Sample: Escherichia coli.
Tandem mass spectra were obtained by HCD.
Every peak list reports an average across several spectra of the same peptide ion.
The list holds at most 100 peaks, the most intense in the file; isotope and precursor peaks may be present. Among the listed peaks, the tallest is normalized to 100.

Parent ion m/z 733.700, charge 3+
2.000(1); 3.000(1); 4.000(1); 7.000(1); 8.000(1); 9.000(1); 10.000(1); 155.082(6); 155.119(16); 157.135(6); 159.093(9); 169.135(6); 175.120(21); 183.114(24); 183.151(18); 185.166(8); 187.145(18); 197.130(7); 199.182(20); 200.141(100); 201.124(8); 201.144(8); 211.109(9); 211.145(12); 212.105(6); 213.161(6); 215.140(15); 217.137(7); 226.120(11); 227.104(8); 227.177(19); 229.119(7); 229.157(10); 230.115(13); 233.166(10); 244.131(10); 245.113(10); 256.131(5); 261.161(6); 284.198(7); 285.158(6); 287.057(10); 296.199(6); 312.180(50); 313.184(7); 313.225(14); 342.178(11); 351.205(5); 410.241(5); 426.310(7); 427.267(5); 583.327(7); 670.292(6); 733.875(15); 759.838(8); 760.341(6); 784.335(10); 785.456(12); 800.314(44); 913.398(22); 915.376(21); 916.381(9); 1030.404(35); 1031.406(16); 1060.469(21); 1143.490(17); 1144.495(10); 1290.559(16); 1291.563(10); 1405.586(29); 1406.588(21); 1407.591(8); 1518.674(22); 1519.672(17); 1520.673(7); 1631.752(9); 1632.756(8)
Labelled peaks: 200.141 [a2], 312.180 [y2], 1030.404 [y8], 1405.586 [y11], 1518.674 [y12], 175.120 [y1], 915.376 [y7], 1406.588 [y11 13C], 199.182 [internal II-CO], 227.177 [internal II], 1143.490 [y9], 1519.672 [y12 13C], 1031.406 [y8 13C], 1290.559 [y10], 342.178 [b4], 1291.563 [y10 13C], 233.166 [internal FI-CO], 1144.495 [y9 13C], 784.335 [y6], 1631.752 [y13], 211.109 [b2-NH3], 916.381 [y7 13C], 201.144 [a2 13C], 1632.756 [y13 13C], 1407.591 [y11 13C2], 201.124 [internal ID-CO], 759.838 [y12++], 1520.673 [y12 13C2], 313.184 [y2 13C], 284.198 [internal GII], 229.119 [internal ID], 760.341 [y12++ 13C], 285.158 [b3], 261.161 [internal FI], 670.292 [y5]
Matches: {"NLGGIIIIDFIDMNNEDHR": "firm"}
PTMs: none
Intensity explained: 58%
Cleavages seen: 13 of 18
Protein's organism: Escherichia coli
Residues whose order the peaks leave open: N1-G3, N15-D17